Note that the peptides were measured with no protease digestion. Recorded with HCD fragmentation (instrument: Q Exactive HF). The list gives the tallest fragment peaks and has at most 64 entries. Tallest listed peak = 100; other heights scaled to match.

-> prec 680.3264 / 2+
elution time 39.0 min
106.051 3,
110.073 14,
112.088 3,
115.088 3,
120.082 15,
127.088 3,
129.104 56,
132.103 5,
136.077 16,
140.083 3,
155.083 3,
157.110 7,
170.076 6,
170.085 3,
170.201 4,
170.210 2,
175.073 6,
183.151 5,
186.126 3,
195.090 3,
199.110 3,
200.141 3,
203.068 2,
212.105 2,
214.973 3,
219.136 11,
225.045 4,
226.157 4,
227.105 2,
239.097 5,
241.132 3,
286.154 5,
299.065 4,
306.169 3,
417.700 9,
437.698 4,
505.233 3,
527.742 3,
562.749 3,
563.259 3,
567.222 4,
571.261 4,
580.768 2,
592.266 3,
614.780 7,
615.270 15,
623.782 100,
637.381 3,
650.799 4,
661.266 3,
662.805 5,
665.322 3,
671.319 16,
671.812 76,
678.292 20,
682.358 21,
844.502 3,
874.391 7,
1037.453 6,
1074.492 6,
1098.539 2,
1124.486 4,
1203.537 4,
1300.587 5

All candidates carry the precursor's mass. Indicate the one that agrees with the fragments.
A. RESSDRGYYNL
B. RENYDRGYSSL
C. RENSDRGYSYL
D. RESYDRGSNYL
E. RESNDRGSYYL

B; RENYDRGYSSL. The matched b and y ions number 5 for A, 13 for B, 5 for C, 5 for D and 5 for E.

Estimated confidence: 99%
Assignments:
112.088 R-17 immonium
132.103 y(1)
136.077 Y immonium
175.073 int. SS
219.136 y(2)
286.154 b(2)
306.169 y(3)
417.700 b(6)^2
437.698 b(7)-17^2
527.742 b(8)^2
562.749 b(9)-17^2
563.259 b(4)
571.261 b(9)^2
614.780 b(10)^2
661.266 b(5)-17
671.319 precursor-18^2
671.812 precursor-17^2
678.292 b(5)
682.358 y(6)
874.391 b(7)-17
1037.453 b(8)-17
1074.492 y(9)
1124.486 b(9)-17
1203.537 y(10)